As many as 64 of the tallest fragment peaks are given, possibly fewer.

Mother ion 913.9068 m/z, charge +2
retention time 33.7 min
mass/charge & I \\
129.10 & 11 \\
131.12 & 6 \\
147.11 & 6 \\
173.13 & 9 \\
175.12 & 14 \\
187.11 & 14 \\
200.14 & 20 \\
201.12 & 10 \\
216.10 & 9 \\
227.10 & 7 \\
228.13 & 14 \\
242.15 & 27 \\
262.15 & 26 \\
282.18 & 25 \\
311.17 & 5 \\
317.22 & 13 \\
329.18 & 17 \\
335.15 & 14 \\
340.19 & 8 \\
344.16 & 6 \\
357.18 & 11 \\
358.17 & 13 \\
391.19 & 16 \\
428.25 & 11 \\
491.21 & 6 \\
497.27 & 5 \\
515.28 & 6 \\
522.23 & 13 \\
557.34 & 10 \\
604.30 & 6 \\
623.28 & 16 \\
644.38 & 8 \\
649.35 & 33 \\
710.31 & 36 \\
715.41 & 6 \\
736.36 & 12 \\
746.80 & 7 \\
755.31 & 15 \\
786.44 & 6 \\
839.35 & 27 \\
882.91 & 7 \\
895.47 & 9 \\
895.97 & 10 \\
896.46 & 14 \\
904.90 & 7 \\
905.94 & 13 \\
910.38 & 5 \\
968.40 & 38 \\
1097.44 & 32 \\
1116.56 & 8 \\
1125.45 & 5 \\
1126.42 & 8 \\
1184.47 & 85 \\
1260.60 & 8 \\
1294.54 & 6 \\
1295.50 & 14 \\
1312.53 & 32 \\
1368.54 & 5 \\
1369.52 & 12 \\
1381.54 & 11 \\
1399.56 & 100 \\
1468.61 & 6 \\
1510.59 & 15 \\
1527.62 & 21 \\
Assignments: 1399.56 (y_12) | 1184.47 (y_10) | 968.40 (y_8) | 710.31 (y_6) | 1097.44 (y_9) | 1312.53 (y_11) | 839.35 (y_7) | 242.15 (int. IQ) | 262.15 (y_2) | 282.18 (b_3-18) | 1527.62 (y_13) | 329.18 (int. SIQ) | 391.19 (y_3) | 623.28 (y_5) | 1510.59 (y_13-17) | 755.31 (y_13-18^2+) | 175.12 (y_1) | 187.11 (b_2) | 1295.50 (y_11-17) | 522.23 (y_4) | 428.25 (b_4) | 1381.54 (y_12-18) | 201.12 (int. SI) | 173.13 (int. SI-28) | 216.10 (int. QS) | 904.90 (prec-18^2+) | 515.28 (b_5) | 344.16 (int. QSQ) | 497.27 (b_5-18) | 311.17 (int. SIQ-18)
Peptide candidates:
1) VSIQSQSEEESTMESR (prob. 0.99)
Formula: C71H119N21O33S; Error: -0.5 ppm; Cleavages seen: 14 of 15

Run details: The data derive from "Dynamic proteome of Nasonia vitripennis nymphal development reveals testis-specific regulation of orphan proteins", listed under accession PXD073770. The sample under study is from Nasonia vitripennis. The digestion used trypsin. Acquired on Q Exactive HF.